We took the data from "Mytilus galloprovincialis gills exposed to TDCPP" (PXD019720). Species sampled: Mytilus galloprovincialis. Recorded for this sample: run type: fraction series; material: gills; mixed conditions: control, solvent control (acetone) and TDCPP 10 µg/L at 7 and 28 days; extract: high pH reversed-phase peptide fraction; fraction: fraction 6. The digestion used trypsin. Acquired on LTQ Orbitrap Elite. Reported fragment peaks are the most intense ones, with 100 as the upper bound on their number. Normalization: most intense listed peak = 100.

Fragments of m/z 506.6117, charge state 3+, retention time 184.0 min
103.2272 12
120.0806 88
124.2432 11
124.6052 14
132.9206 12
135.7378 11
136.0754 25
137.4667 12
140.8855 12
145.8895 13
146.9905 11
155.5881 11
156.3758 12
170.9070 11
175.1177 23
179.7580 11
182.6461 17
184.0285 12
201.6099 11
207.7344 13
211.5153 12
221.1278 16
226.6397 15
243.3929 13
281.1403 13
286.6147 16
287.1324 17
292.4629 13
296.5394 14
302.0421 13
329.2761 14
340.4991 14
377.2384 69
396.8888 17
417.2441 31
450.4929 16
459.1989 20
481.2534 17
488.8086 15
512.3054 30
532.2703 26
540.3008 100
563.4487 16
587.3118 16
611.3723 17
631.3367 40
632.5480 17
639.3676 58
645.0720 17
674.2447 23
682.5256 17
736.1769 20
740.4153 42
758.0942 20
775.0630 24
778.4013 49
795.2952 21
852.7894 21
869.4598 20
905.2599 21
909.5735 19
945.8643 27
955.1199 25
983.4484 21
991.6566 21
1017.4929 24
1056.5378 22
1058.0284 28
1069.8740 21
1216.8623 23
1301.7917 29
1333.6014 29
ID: (+229.16)-FYVTFVDLER
Posterior probability: 0.99
Other contenders: none found
Chemical formula: C70[13C]4H109N14[15N]O19 | Calculated mass: 1516.8129 Da | Precursor error: +0.3 ppm | Intensity explained: 39% | Bond coverage: 8 of 9 | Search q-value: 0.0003
What each peak is:
540.3008,b2
120.0806,immonium F
377.2384,b1
639.3676,b3
778.4013,y6
740.4153,b4
631.3367,y5
417.2441,y3
512.3054,a2
532.2703,y4
136.0754,immonium Y
175.1177,y1
611.3723,a3
287.1324,y2-17
481.2534,y8-17^2